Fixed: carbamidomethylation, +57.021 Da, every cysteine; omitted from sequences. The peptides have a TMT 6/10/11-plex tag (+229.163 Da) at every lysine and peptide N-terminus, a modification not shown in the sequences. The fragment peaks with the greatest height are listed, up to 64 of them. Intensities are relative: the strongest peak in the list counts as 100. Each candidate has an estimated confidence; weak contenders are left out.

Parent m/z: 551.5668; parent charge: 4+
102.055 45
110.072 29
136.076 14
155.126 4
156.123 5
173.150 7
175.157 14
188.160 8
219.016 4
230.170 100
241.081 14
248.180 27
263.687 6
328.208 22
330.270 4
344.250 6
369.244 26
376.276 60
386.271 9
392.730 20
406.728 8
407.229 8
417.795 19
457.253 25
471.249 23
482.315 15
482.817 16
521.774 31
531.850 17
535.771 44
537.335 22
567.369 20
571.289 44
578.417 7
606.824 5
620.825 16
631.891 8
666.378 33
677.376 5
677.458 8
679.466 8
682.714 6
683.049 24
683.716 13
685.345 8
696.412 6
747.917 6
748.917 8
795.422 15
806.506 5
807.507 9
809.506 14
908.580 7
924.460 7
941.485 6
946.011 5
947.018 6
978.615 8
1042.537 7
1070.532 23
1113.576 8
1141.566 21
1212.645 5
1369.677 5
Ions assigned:
ion	m/z
y1	376.276
y3^2	417.795
y4^2	482.315
y5^2	531.850
y6^2	567.369
y7^2	631.891
y8^2	696.412
b1	386.271
b5^2	406.728
b6	941.485
b6^2	471.249
b7	1070.532
b7^2	535.771
b8	1141.566
b8^2	571.289
b9^2	620.825
b10	1369.677
b10^2	685.345
b3-NH3	537.335
b4-NH3	666.378
b5-NH3	795.422
b6-NH3	924.460
a7	1042.537
a8	1113.576
immonium E	102.055
whole tag	230.170
y4^2+i	482.817
Peptide call: RPAEEEEAVETKK
Conf.: very high
Calculated mass: 2202.2464 Da; Intensity explained: 59%; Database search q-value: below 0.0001; Taxon: Danio rerio; Precursor neutral mass: 2202.238 Da; Order not fixed by the main ion series: P2-E5, T11-K12

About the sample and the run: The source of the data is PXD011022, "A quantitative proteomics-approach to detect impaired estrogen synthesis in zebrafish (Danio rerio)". In terms of species, the sample is from Danio rerio. Enzymatic digestion was performed using trypsin. Acquisition was done on Q Exactive.